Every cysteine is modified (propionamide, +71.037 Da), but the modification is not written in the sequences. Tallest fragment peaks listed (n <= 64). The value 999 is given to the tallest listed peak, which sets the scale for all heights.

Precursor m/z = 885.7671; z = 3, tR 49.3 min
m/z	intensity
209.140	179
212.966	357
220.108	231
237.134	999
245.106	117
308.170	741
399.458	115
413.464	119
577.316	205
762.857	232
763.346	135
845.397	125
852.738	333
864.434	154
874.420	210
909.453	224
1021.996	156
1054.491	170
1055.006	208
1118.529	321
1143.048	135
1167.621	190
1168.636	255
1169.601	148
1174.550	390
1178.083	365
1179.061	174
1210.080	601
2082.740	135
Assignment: VHAIQCDVRDPDM[+15.9949]VQNAVSETIK
Chance of being right: 60%
Other possibilities: something else - 40%
Fragment annotation: {"209.140": "a2", "237.134": "b2", "308.170": "b3", "577.316": "y5", "852.738": "y22³⁺", "864.434": "precursor-CH4SO³⁺", "909.453": "y16²⁺", "1174.550": "y20²⁺", "1178.083": "y21-CH4SO²⁺", "1210.080": "y21²⁺"}

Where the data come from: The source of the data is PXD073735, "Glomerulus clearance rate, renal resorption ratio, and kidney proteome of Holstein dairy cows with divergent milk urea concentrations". The biological source of the sample is Bos taurus. The sample: strain: German Holstein; material: kidney cortex and medulla; medium: total mixed ration, 15% crude protein. Enzymatic digestion was performed using trypsin. Analysis was carried out on Q Exactive HF.